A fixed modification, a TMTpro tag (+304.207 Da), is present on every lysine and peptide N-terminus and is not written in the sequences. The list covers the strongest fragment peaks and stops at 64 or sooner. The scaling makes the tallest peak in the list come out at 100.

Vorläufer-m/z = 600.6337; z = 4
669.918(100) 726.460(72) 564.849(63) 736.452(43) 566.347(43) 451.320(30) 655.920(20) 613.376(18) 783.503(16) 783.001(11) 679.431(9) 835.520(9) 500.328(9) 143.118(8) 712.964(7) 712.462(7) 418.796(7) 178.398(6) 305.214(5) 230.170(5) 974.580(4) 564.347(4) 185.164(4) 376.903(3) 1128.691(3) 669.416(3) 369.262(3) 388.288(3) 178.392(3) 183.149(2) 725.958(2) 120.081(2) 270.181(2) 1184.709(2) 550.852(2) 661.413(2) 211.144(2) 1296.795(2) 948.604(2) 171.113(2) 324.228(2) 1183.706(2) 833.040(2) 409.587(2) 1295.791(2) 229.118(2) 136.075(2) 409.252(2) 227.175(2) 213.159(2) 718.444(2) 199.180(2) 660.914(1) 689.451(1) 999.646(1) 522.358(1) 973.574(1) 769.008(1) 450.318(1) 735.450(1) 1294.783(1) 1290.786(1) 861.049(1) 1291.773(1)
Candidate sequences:
  KVYEPLLLVGLDK: 0.99
Modifications: only the fixed ones | Explained intensity: 83% | Backbone bonds with an ion: 12 of 12 | From protein: Small ribosomal subunit protein uS9A (RPS16A, P0CX51) | Taxon: Saccharomyces cerevisiae | Specificity: one end was not made by the enzyme | Order not fixed by the main ion series: none
Peak labels:
136.075	imm(Y)
143.118	GL-CO internal
171.113	GL internal
183.149	PL-CO internal
185.164	LV-CO internal
199.180	LL-CO internal
211.144	PL internal
213.159	LV internal
227.175	LL internal
229.118	LD internal
270.181	LVG internal
305.214	tag ion
324.228	PLL internal
369.262	b1 2+
418.796	b2 2+
451.320	y1
500.328	b3 2+
564.849	b4 2+
566.347	y2
613.376	b5 2+
660.914	b6-H2O 2+
661.413	b6-H2O 2+ M+1
669.918	b6 2+
679.431	y3
718.444	y4-H2O
726.460	b7 2+
736.452	y4
783.001	b8 2+
783.503	b8 2+ M+1
835.520	y5
861.049	b10 2+
948.604	y6
999.646	b3
1128.691	b4

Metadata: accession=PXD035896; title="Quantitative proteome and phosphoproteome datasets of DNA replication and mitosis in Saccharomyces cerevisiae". Sample: Saccharomyces cerevisiae. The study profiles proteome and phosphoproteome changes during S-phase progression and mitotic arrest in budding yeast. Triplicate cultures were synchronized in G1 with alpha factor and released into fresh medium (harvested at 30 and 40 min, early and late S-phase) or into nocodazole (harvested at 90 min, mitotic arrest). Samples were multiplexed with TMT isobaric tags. Recorded for this sample: strain: W303; material: cells; genotype: wild type; medium: YEPD (yeast extract, peptone, glucose); method: TMT isobaric labelling. Protein cleavage by trypsin. Fragmentation method: HCD.